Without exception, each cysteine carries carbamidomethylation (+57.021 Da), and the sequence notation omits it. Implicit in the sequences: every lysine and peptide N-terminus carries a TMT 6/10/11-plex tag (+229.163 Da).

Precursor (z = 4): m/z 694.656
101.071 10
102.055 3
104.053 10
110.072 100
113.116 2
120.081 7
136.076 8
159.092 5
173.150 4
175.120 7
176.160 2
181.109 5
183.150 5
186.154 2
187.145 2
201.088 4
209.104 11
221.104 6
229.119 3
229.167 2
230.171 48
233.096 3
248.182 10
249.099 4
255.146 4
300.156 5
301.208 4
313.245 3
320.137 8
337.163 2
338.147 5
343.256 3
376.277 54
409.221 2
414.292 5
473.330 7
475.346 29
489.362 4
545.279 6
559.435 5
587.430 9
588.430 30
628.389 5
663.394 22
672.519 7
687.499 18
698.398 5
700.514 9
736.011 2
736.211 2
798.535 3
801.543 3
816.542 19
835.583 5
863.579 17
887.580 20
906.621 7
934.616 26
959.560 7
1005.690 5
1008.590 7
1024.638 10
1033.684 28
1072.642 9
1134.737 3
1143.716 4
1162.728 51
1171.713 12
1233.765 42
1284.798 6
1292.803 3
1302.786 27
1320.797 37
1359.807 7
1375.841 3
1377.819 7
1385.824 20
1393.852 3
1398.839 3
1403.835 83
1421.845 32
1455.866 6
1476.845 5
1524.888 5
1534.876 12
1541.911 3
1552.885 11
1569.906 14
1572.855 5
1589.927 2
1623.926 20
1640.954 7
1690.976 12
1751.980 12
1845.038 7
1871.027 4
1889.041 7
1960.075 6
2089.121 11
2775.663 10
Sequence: KIYAVEASTMAQHAEVLVK
Probability: 99%
PTMs: only the fixed ones | Share of listed intensity explained: 75% | Cleavages seen: 18 of 18 | Source protein: Histone-arginine methyltransferase CARM1 (CARM1, Q86X55) | Precursor neutral mass: 2774.595 Da | Residues the ladder does not order: none
Peak labels:
376.277,y1
475.346,y2
588.430,y3
687.499,y4
816.542,y5
887.580,y6
1024.638,y7
587.430,b1
700.514,b2
863.579,b3
934.616,b4
1033.684,b5
1162.728,b6
1233.765,b7
1320.797,b8
1421.845,b9
1552.885,b10
1623.926,b11
1751.980,b12
1889.041,b13
1960.075,b14
2089.121,b15
798.535,y5-H2O
1302.786,b8-H2O
1403.835,b9-H2O
1534.876,b10-H2O
1871.027,b13-H2O
559.435,a1
672.519,a2
835.583,a3
906.621,a4
1005.690,a5
1134.737,a6
1292.803,a8
1393.852,a9
1524.888,a10
181.109,internal-HA-CO
201.088,internal-EA
209.104,internal-HA
229.119,internal-VE
233.096,internal-TM
300.156,internal-AVE
320.137,internal-HAE-H2O
337.163,internal-AQH
338.147,internal-HAE
101.071,imm. Q
102.055,imm. E
104.053,imm. M
110.072,imm. H
136.076,imm. Y
230.171,intact tag

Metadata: Origin (species): Homo sapiens. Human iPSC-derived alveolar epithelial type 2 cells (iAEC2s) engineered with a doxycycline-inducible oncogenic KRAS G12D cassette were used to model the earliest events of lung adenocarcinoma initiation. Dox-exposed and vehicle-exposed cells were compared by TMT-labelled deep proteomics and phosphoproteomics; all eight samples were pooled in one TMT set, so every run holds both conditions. Sample details: strain: iPSC line with NKX2-1 GFP and SFTPC tdTomato reporters; material: iPSC-derived alveolar epithelial type 2 cells; genotype: doxycycline-inducible KRAS G12D in AAVS1; extract: whole proteome; tmt mix: doxycycline vs vehicle. The protein sample was treated with trypsin for digestion. Instrument = Q Exactive HF-X. Where isotope peaks gave a fragment's charge, it was converted to its singly charged m/z.